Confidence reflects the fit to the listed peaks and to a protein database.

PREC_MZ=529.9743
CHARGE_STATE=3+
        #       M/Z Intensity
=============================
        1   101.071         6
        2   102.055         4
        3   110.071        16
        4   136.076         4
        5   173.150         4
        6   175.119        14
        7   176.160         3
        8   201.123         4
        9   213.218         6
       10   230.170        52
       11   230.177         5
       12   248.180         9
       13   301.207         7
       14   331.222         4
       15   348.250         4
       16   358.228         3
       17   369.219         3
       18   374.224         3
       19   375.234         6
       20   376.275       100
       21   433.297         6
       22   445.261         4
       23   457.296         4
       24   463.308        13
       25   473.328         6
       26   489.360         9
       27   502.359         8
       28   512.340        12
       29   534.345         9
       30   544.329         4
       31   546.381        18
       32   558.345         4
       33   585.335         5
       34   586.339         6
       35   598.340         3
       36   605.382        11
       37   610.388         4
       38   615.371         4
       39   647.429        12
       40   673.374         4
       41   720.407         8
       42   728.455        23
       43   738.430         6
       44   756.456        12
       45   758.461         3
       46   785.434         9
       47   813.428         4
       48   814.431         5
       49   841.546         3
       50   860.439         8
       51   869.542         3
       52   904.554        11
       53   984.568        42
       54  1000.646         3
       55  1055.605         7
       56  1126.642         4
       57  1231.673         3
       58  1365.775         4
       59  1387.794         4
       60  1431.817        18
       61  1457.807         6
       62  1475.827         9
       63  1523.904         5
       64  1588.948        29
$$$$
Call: ISVREPMQTGIK(tmt) (near certain)
Modified residues: a TMT 6/10/11-plex tag on K12 | Molecular formula: C66[13C]4H123N18[15N]O20S | Calculated mass: 1586.9017 Da | Mass error: -0.4 ppm | Share of listed intensity explained: 37% | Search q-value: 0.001 | Protein: ATP synthase F(1) complex subunit alpha, mitochondrial (ATP5F1A, P25705) | Position in protein: 183-194 | Organism: Homo sapiens | Measured neutral mass: 1586.901 Da | Residues whose order the peaks leave open: I1-S2, V3-E5, P6-M7
Ion assignments: y_1 at 376.28, y_2 at 489.36, y_3 at 546.38, y_4 at 647.43, y_10 at 1387.79, b_2 at 201.12, b_5 at 585.34, b_7 at 813.43, y_5-NH3 at 758.46, y_11-NH3 at 1457.81, a_7 at 785.43, immonium Q at 101.07, immonium E at 102.06, tag ion at 230.17

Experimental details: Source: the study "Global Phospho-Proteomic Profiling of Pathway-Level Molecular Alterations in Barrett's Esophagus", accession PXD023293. Organism: Homo sapiens. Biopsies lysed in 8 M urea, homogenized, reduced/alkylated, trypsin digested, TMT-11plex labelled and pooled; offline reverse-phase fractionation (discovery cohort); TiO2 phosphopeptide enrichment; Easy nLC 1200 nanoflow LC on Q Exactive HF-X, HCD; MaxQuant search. Recorded for this sample: material: esophageal biopsy; multiplexed: Barrett's esophagus, paired adjacent normal and non-Barrett's control biopsies. The digesting enzyme was trypsin. The experiment used Q Exactive HF-X as its mass spectrometer. Fragment m/z values are singly charged equivalents where a charge could be assigned, and as recorded otherwise.